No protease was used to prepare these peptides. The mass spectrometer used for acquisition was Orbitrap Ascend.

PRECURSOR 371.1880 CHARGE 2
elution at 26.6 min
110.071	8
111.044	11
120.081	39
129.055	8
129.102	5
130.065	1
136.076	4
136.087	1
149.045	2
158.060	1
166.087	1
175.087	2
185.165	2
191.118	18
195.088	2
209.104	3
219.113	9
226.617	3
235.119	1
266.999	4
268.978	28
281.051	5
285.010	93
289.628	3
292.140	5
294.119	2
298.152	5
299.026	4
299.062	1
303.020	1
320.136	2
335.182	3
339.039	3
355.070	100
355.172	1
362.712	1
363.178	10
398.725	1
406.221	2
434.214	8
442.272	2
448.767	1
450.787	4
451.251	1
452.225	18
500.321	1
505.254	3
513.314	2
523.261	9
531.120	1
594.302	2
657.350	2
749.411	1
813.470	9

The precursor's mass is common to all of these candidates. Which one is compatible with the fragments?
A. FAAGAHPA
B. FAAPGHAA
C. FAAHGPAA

Choice B (FAAPGHAA). Matches (b and y ions) = 5 for A, 7 for B and 5 for C.

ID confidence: 99%
Peak identities: 298.152 (y3+); 355.172 (y4+); 452.225 (y5+); 226.617 (y5++); 523.261 (y6+); 594.302 (y7+); 219.113 (b2+); 191.118 (a2+); 292.140 (internal PGH); 363.178 (internal APGH); 110.071 (immonium H); 120.081 (immonium F)